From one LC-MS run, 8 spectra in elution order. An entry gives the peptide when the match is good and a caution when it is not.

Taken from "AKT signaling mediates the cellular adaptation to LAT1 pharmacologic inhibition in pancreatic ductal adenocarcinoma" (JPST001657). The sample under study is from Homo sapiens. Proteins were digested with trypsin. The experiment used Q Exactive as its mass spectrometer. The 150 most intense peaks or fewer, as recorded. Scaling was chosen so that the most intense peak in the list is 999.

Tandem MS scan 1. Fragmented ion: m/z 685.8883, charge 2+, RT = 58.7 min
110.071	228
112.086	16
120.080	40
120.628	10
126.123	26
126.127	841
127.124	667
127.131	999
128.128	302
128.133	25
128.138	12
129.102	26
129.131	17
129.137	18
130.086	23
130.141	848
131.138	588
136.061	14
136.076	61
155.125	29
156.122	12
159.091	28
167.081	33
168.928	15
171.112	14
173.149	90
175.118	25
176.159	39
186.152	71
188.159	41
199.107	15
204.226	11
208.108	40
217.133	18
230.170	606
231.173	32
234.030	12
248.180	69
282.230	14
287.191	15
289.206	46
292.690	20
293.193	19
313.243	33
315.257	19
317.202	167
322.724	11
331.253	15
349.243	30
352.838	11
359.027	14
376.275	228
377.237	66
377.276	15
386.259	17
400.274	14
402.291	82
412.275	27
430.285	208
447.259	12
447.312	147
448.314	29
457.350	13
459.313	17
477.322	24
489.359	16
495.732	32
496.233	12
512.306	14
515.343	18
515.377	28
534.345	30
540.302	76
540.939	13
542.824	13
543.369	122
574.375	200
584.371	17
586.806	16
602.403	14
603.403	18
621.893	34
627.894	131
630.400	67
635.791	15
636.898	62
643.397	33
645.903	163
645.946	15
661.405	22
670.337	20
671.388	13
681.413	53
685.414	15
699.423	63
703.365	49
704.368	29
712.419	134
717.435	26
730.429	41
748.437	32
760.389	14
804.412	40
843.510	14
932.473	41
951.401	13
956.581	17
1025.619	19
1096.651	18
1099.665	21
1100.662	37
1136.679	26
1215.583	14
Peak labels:
376.28	y1 +K[+229.1629]
477.32	y2 +T
574.38	y3 +P
317.20	b1 +[+229.1629]-S
430.29	b2 +L
543.37	b3 +L
630.40	b4 +S
459.31	y2-H2O
643.40	y4-H3PO4
730.43	y5-H3PO4
843.51	y6-H3PO4
412.28	b2-H2O
699.42	b5-H3PO4
289.21	a1
402.29	a2
515.38	a3
602.40	a4
636.90	precursor-H3PO4^2
230.17	tag ion
126.12	tag reporter
126.13	tag reporter
127.12	tag reporter
127.13	tag reporter
128.13	tag reporter
128.13	tag reporter
128.14	tag reporter
129.13	tag reporter
129.14	tag reporter
130.14	tag reporter
131.14	tag reporter
231.17	tag ion+i
377.28	y1+i
Best candidate: [+229.1629]-SLLSS[+79.9663]PTK[+229.1629] (very likely)
Matched intensity: 70% | Cleavages seen: 7 of 7 | From protein: A-kinase anchor protein 1, mitochondrial (AKAP1, Q92667) | Order not shown by the fragments: none

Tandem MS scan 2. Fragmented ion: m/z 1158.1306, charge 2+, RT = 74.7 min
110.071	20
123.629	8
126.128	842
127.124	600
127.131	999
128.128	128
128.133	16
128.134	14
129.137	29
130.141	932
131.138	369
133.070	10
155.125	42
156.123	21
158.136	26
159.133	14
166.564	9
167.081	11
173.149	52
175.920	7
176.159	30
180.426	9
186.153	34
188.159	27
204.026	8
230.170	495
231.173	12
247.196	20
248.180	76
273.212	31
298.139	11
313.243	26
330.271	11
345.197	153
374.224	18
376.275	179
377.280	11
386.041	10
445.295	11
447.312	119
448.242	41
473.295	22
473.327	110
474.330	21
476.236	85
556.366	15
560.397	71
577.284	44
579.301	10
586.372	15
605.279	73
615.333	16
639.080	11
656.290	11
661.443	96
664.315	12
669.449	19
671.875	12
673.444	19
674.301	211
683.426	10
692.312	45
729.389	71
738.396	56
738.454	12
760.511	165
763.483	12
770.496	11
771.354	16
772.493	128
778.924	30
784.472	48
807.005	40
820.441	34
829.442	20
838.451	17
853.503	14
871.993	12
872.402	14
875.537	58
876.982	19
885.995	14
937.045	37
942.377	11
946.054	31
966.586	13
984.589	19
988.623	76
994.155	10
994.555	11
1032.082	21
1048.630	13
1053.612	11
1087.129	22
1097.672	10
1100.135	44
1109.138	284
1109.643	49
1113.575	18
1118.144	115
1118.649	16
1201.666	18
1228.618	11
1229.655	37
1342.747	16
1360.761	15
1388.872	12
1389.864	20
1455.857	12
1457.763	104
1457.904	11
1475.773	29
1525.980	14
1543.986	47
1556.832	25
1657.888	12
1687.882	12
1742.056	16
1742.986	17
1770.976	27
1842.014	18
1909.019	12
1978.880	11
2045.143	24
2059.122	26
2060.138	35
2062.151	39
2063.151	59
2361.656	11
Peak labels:
376.28	y1 +K[+229.1629]
447.31	y2 +A
560.40	y3 +L
661.44	y4 +T
760.51	y5 +V
875.54	y6 +D
988.62	y7 +L
673.44	y8^2 +K[+229.1629]
1543.99	y10 +PT
772.49	y10^2
345.20	b1 +[+229.1629]-D
476.24	b2 +M
605.28	b3 +E
664.32	b7^2
1525.98	y10-H2O
763.48	y10-H2O^2
807.01	y11-H3PO4^2
1742.06	y12-H3PO4
937.05	y13-H3PO4^2
674.30	b4-H3PO4
771.35	b5-H3PO4
872.40	b6-H3PO4
1229.66	b7-H3PO4
615.33	b7-H3PO4^2
1342.75	b8-H3PO4
671.88	b8-H3PO4^2
1457.76	b9-H3PO4
729.39	b9-H3PO4^2
1556.83	b10-H3PO4
778.92	b10-H3PO4^2
1657.89	b11-H3PO4
829.44	b11-H3PO4^2
1770.98	b12-H3PO4
886.00	b12-H3PO4^2
1842.01	b13-H3PO4
448.24	a2
577.28	a3
1109.14	precursor-H3PO4^2
556.37	int PTK[+229.1629]
586.37	int K[+229.1629]LD
669.45	int PTK[+229.1629]L
784.47	int PTK[+229.1629]LD
230.17	tag ion
126.13	tag reporter
127.12	tag reporter
127.13	tag reporter
128.13	tag reporter
128.13	tag reporter
128.13	tag reporter
129.14	tag reporter
130.14	tag reporter
131.14	tag reporter
231.17	tag ion+i
377.28	y1+i
1109.64	precursor-H3PO4^2+i
Best candidate: [+229.1629]-DMES[+79.9663]PTK[+229.1629]LDVTLAK[+229.1629] (very likely)
Matched intensity: 80% | Cleavages seen: 12 of 13 | From protein: Microtubule-associated protein 4 (MAP4, P27816) | Order not shown by the fragments: P5-T6

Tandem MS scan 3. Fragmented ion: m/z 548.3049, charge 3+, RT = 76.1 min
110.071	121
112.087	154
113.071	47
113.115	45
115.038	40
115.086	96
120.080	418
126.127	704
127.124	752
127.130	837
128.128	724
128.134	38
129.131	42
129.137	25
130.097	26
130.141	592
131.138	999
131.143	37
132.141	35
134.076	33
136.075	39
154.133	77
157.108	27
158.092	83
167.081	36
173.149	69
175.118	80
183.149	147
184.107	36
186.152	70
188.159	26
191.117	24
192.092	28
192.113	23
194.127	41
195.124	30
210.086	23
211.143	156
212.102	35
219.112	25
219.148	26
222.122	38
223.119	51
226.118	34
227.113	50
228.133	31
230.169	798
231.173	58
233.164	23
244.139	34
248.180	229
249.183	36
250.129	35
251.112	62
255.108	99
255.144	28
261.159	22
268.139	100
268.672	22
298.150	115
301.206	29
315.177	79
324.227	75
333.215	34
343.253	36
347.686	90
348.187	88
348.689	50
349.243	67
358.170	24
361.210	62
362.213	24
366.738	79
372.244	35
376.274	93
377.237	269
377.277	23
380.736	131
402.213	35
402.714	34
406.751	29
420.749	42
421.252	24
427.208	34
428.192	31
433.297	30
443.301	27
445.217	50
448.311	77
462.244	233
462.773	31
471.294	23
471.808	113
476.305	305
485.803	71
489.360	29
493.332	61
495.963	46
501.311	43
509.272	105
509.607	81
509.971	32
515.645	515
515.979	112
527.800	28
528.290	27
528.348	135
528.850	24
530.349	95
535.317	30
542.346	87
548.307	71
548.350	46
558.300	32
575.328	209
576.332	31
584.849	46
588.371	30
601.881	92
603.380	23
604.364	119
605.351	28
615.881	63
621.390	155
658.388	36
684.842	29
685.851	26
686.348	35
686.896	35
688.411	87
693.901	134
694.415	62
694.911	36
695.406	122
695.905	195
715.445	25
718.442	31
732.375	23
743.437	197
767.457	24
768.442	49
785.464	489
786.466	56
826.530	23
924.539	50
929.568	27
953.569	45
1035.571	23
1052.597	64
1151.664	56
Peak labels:
175.12	y1 +R
377.24	b1 +[+229.1629]-F
476.31	b2 +V
604.36	b3 +Q
380.74	b4^2 +R
485.80	b6^2 +PL
542.35	b7^2 +L
615.88	b8^2 +F
157.11	y1-H2O
158.09	y1-NH3
244.14	y2-H3PO4
315.18	y3-H3PO4
462.24	y4-H3PO4
575.33	y5-H3PO4
688.41	y6-H3PO4
785.46	y7-H3PO4
535.32	y9-H3PO4^2
584.85	y10-H3PO4^2
743.44	b4-NH3
420.75	b5-NH3^2
953.57	b6-NH3
349.24	a1
448.31	a2
515.65	precursor-H3PO4^3
548.31	precursor^3
183.15	int PL-CO
191.12	int FA-CO
211.14	int PL
219.11	int FA
228.13	int VQ
233.16	int LF-CO
261.16	int LF
324.23	int PLL
471.29	int PLLF
112.09	immonium R-NH3
120.08	immonium F
230.17	tag ion
126.13	tag reporter
127.12	tag reporter
127.13	tag reporter
128.13	tag reporter
128.13	tag reporter
129.13	tag reporter
129.14	tag reporter
130.14	tag reporter
131.14	tag reporter
131.14	tag reporter
132.14	tag reporter+i
231.17	tag ion+i
421.25	b5-NH3^2+i
515.98	precursor-H3PO4^3+i
576.33	y5-H3PO4+i
786.47	y7-H3PO4+i
Best candidate: [+229.1629]-FVQRPLLFAS[+79.9663]R (near certain)
Matched intensity: 67% | Cleavages seen: 8 of 10 | From protein: G-protein coupled receptor 39 (GPR39, O43194) | Order not shown by the fragments: P5-L6, A9-S10

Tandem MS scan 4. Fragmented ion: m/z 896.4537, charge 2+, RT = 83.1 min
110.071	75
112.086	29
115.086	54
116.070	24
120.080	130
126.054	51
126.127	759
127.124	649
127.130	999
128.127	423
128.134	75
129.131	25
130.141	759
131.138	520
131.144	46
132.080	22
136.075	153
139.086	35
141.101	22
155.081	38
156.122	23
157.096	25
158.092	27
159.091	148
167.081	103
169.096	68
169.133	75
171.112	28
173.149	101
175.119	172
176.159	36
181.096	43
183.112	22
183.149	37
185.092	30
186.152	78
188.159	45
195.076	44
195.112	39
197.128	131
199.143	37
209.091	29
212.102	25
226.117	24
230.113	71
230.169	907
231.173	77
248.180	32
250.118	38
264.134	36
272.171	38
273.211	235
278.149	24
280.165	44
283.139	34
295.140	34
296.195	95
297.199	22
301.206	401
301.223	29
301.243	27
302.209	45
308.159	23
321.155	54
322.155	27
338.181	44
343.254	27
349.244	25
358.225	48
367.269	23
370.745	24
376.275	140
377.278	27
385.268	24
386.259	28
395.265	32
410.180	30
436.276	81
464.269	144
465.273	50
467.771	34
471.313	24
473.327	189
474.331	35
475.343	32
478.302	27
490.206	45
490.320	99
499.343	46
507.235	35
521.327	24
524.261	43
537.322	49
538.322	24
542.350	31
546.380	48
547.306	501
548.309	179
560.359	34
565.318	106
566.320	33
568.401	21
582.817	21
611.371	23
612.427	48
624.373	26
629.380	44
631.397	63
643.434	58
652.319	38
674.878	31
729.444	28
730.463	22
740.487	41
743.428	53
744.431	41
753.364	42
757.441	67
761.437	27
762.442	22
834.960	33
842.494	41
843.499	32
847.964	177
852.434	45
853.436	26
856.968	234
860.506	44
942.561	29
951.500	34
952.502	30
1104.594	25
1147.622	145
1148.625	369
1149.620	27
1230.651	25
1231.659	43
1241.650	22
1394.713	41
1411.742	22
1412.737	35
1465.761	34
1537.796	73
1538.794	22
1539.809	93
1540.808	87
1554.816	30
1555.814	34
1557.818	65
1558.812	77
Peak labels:
175.12	y1 +R
338.18	y2 +Y
524.26	y3 +W
652.32	y4 +Q
753.36	y5 +T
852.43	y6 +V
951.50	y7 +V
1147.62	y9 +PV
301.21	b1 +[+229.1629]-A
464.27	b2 +Y
158.09	y1-NH3
321.16	y2-NH3
507.24	y3-NH3
1230.65	y10-H3PO4
547.31	b3-H3PO4
743.43	b5-H3PO4
842.49	b6-H3PO4
273.21	a1
436.28	a2
296.20	int PVV
395.27	int PVVV
624.37	int PVVVTQ
112.09	immonium R-NH3
136.08	immonium Y
159.09	immonium W
230.17	tag ion
126.13	tag reporter
127.12	tag reporter
127.13	tag reporter
128.13	tag reporter
128.13	tag reporter
129.13	tag reporter
130.14	tag reporter
131.14	tag reporter
131.14	tag reporter
231.17	tag ion+i
297.20	int PVV+i
302.21	b1+i
322.16	y2-NH3+i
465.27	b2+i
548.31	b3-H3PO4+i
744.43	b5-H3PO4+i
843.50	b6-H3PO4+i
853.44	y6+i
952.50	y7+i
Best candidate: [+229.1629]-AYT[+79.9663]PVVVTQWYR (near certain)
Matched intensity: 61% | Cleavages seen: 10 of 11 | From protein: Cyclin-dependent kinase 11A (CDK11A, Q9UQ88) | Order not shown by the fragments: P4-V5

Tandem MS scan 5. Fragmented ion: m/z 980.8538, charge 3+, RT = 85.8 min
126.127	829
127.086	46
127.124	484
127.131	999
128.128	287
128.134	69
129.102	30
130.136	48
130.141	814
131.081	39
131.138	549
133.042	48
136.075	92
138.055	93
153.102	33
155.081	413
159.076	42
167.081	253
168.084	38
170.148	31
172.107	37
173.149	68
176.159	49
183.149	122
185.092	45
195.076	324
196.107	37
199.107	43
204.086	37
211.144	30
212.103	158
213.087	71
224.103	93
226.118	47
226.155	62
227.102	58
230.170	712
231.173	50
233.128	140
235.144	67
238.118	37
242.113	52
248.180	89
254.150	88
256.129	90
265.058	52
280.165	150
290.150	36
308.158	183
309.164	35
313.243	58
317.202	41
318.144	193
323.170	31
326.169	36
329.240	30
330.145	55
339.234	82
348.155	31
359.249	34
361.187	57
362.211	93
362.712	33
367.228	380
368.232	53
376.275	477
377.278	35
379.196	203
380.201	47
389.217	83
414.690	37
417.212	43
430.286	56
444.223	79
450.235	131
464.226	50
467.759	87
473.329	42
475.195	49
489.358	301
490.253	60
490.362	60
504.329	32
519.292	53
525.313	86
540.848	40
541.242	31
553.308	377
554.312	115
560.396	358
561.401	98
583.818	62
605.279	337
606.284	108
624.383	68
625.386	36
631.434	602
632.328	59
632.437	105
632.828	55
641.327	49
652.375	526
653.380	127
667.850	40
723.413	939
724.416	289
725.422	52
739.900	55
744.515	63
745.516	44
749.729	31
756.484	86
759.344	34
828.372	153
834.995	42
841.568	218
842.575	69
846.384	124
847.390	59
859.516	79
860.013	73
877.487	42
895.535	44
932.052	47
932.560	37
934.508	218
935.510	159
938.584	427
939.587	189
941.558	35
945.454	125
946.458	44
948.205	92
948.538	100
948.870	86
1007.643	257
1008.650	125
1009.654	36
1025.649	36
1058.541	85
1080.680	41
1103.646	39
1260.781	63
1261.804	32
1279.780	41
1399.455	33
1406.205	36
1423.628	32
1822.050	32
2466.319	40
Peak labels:
376.28	y1 +K[+229.1629]
489.36	y2 +L
560.40	y3 +A
631.43	y4 +A
744.52	y5 +I
841.57	y6 +P
367.23	b1 +[+229.1629]-H
553.31	b2 +W
652.38	b3 +V
723.41	b4 +A
362.21	b4^2
877.49	b6 +PG
934.51	b7 +G
467.76	b7^2
641.33	b10^2 +PYS
359.25	y1-NH3
1007.64	y8-H3PO4
504.33	y8-H3PO4^2
1260.78	y11-H3PO4
632.33	b10-H2O^2
667.85	b11-H2O^2
339.23	a1
525.31	a2
624.38	a3
127.09	int PG-CO
131.08	int SA-CO
155.08	int PG
159.08	int SA
183.15	int PI-CO
199.11	int TP
211.14	int PI
212.10	int PGG
226.12	int APG
238.12	int TPG-H2O
254.15	int PGV
256.13	int TPG
265.06	int PS[+79.9663]
318.14	int GPY
330.15	int PYS-H2O
348.16	int PYS
475.20	int PS[+79.9663]PI
136.08	immonium Y
230.17	tag ion
126.13	tag reporter
127.12	tag reporter
127.13	tag reporter
128.13	tag reporter
128.13	tag reporter
130.14	tag reporter
130.14	tag reporter
131.14	tag reporter
231.17	tag ion+i
362.71	b4^2+i
368.23	b1+i
377.28	y1+i
490.36	y2+i
554.31	b2+i
561.40	y3+i
625.39	a3+i
632.44	y4+i
632.83	b10-H2O^2+i
653.38	b3+i
724.42	b4+i
725.42	b4+2i
745.52	y5+i
842.58	y6+i
935.51	b7+i
1008.65	y8-H3PO4+i
1009.65	y8-H3PO4+2i
Best candidate: [+229.1629]-HWVAPGGPYSAETPGVPS[+79.9663]PIAALK[+229.1629] (likely); alternatively [+229.1629]-HWVAPGGPYS[+79.9663]AETPGVPSPIAALK[+229.1629] (long shot); alternatively [+229.1629]-HWVAPGGPYSAET[+79.9663]PGVPSPIAALK[+229.1629] (long shot)
Same sequence; the site is what is uncertain.
From protein: Interferon regulatory factor 2-binding protein 1 (IRF2BP1, Q8IU81)

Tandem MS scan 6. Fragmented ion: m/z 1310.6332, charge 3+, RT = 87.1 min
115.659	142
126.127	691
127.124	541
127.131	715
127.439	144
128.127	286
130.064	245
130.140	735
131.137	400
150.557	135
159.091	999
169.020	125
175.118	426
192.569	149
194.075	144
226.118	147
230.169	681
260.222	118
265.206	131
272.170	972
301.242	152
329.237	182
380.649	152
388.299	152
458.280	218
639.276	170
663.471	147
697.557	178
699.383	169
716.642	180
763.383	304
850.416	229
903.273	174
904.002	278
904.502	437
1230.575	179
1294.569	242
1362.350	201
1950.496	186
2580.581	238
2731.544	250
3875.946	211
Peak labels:
175.12	y1 +R
272.17	y2 +P
329.24	b1 +[+229.1629]-V
458.28	b2 +E
763.38	b5 +M[+15.9949]GT
850.42	b6 +S
1294.57	b10
904.00	y14-H3PO4^2
699.38	b5-CH4SO
1230.58	b10-CH4SO
301.24	a1
226.12	int PQ
159.09	immonium W
230.17	tag ion
126.13	tag reporter
127.12	tag reporter
127.13	tag reporter
128.13	tag reporter
130.14	tag reporter
131.14	tag reporter
904.50	y14-H3PO4^2+i
Best candidate: [+229.1629]-VEM[+15.9949]GTSSQNDVDMSWIPQETLNQINK[+229.1629]AS[+79.9663]PR (likely); alternatively [+229.1629]-VEM[+15.9949]GTSSQNDVDMSWIPQET[+79.9663]LNQINK[+229.1629]ASPR (long shot)
Same sequence; the site is what is uncertain.
From protein: Translocon-associated protein subunit alpha (SSR1, P43307)

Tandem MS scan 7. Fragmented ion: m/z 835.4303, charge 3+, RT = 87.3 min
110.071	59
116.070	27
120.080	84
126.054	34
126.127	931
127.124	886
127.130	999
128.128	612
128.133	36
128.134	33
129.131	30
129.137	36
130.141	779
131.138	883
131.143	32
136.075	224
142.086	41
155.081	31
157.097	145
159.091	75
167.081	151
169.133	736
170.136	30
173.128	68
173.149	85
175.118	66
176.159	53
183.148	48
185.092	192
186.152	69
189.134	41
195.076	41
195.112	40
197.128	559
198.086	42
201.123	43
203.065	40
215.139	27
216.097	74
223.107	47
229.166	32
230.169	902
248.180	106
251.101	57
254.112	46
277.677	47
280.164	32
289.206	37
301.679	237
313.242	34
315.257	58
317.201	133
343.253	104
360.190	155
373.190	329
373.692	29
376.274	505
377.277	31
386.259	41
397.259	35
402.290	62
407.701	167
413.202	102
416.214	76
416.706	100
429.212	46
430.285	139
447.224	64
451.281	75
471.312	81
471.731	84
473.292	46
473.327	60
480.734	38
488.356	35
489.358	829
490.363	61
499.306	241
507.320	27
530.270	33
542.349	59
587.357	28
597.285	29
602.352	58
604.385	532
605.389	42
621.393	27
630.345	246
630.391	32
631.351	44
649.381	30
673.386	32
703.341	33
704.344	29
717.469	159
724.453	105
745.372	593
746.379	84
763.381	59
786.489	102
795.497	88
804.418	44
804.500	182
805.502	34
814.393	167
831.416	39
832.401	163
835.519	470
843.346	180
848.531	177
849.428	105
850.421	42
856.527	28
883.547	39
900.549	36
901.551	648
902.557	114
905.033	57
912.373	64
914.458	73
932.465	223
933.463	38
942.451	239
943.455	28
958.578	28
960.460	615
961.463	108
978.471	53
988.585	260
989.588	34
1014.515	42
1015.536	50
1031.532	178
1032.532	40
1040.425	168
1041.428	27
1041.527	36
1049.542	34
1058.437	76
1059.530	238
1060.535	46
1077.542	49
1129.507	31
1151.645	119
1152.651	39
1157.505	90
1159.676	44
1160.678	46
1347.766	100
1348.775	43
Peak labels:
376.27	y1 +K[+229.1629]
489.36	y2 +L
604.39	y3 +D
717.47	y4 +I
804.50	y5 +S
901.55	y6 +P
451.28	y6^2
988.59	y7 +S
1151.65	y8 +Y
1347.77	y10 +PV
317.20	b1 +[+229.1629]-S
430.29	b2 +L
597.29	b3 +S[+79.9663]
843.35	b5 +MD
1058.44	b7 +SQ
1157.51	b8 +V
587.36	y3-NH3
786.49	y5-H2O
883.55	y6-H2O
499.31	b3-H3PO4
630.35	b4-H3PO4
745.37	b5-H3PO4
832.40	b6-H3PO4
912.37	b6-H2O
960.46	b7-H3PO4
1040.43	b7-H2O
1059.53	b8-H3PO4
289.21	a1
402.29	a2
1129.51	a8
157.10	int SP-CO
167.08	int SP-H2O
169.13	int VP-CO
173.13	int SI-CO
185.09	int SP
197.13	int VP
198.09	int SQ-H2O
201.12	int SI
203.07	int DS
216.10	int SQ
223.11	int YS-CO
251.10	int YS
360.19	int PVY
413.20	int PSID
447.22	int PVYS
136.08	immonium Y
230.17	tag ion
126.13	tag reporter
127.12	tag reporter
127.13	tag reporter
128.13	tag reporter
128.13	tag reporter
128.13	tag reporter
129.13	tag reporter
129.14	tag reporter
130.14	tag reporter
131.14	tag reporter
131.14	tag reporter
170.14	int VP-CO+i
377.28	y1+i
490.36	y2+i
605.39	y3+i
631.35	b4-H3PO4+i
746.38	b5-H3PO4+i
805.50	y5+i
902.56	y6+i
961.46	b7-H3PO4+i
989.59	y7+i
1041.43	b7-H2O+i
1060.54	b8-H3PO4+i
1152.65	y8+i
1348.78	y10+i
Best candidate: [+229.1629]-SLS[+79.9663]MDSQVPVYSPSIDLK[+229.1629] (near certain)
Matched intensity: 74% | Cleavages seen: 14 of 17 | From protein: Zinc finger and BTB domain-containing protein 21 (ZBTB21, Q9ULJ3) | Order not shown by the fragments: M4-D5, S6-Q7, P9-V10

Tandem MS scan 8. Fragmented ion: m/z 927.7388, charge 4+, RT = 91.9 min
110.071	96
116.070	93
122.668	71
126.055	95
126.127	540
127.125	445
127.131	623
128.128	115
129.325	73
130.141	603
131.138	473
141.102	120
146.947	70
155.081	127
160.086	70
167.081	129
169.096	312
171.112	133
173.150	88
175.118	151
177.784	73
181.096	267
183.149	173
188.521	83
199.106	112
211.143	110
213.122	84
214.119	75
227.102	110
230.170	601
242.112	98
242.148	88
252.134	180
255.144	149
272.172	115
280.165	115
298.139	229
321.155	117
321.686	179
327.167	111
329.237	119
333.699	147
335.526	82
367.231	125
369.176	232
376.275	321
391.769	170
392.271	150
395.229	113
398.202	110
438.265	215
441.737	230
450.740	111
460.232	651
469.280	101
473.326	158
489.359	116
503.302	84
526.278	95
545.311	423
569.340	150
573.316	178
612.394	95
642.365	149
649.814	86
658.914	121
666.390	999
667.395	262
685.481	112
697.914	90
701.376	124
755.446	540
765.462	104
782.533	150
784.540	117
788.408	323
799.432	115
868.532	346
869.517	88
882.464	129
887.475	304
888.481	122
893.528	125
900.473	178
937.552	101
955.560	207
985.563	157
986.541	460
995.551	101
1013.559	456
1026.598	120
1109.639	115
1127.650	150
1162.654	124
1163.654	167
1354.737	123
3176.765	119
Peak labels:
175.12	y1 +R
272.17	y2 +P
569.34	y5 +PSL
666.39	y6 +P
333.70	y6^2
765.46	y7 +V
893.53	y8 +Q
1162.65	y11 +PTA
367.23	b1 +[+229.1629]-H
438.27	b2 +A
799.43	b5 +PTY
900.47	b6 +T
450.74	b6^2
1013.56	b7 +I
255.14	y2-NH3
573.32	y11-NH3^2
882.46	b6-H2O
441.74	b6-H2O^2
995.55	b7-H2O
985.56	a7
298.14	int PAE
369.18	int PAEA
395.23	int PPSL
398.20	int PTAQ
110.07	immonium H
230.17	tag ion
126.13	tag reporter
127.13	tag reporter
127.13	tag reporter
128.13	tag reporter
130.14	tag reporter
131.14	tag reporter
667.40	y6+i
1163.65	y11+i
Best candidate: [+229.1629]-HAPTYTIPLS[+79.9663]PVLS[+79.9663]PTLPAEAPTAQVPPSLPR (likely); alternatively [+229.1629]-HAPTYTIPLS[+79.9663]PVLSPT[+79.9663]LPAEAPTAQVPPSLPR (long shot)
Same sequence; the site is what is uncertain.
From protein: mRNA-decapping enzyme 1A (DCP1A, Q9NPI6)